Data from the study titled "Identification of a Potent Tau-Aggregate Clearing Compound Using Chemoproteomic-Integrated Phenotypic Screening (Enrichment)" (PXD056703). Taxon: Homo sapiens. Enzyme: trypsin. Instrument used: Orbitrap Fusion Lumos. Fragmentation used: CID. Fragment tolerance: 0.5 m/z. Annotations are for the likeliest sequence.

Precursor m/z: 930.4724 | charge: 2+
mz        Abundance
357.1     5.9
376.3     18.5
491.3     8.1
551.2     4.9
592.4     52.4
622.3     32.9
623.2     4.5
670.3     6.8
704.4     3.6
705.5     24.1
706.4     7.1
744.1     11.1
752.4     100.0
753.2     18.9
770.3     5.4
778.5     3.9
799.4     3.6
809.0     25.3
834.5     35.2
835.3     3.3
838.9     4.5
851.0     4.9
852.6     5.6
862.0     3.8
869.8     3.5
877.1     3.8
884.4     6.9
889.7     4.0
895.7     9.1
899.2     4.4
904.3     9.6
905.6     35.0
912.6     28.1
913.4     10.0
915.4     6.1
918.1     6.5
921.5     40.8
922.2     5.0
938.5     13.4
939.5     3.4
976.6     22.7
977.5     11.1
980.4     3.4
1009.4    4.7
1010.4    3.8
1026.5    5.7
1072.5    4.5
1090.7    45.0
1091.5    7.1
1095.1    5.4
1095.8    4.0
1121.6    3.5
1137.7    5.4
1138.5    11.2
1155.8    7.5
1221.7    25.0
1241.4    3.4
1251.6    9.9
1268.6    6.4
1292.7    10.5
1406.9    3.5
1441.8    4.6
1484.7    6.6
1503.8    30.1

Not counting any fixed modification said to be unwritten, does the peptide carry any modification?
Yes. Modification entry: a TMT 6/10/11-plex tag on K15.

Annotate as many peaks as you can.
y1: 376.3
y2: 491.3
y3: 592.4
y4: 705.5
y5: 834.5
y6: 905.6
y7: 976.6
y8: 1090.7
y9: 1221.7
y10: 1292.7
y11: 1406.9
y12: 1503.8
y13²⁺: 809.0
b3: 357.1
b7: 770.3
b8: 884.4
b10: 1026.5
b12: 1268.6
b14: 1484.7
b5-NH3: 551.2
b6-NH3: 622.3
b9-NH3: 938.5
b10-NH3: 1009.4
b11-H2O: 1137.7
b11-NH3: 1138.5
b12-NH3: 1251.6
y12²⁺ or b7-H2O: 752.4
precursor-H2O²⁺: 921.5
b6-NH3 13C: 623.2
y4 13C: 706.4
y5 13C: 835.3
b9-NH3 13C: 939.5
y7 13C: 977.5
b10-NH3 13C: 1010.4
y8 13C: 1091.5

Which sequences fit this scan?
QDLPNAMNAAEITDK(tmt)
Est. probability: 99%

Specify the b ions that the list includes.
b3, b7, b8, b10, b12 and b14.

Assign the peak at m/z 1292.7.
m/z 1292.7 corresponds to y10, i.e. the last 10 residues (AMNAAEITDK), charge 1+.

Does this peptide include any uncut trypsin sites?
Zero missed sites.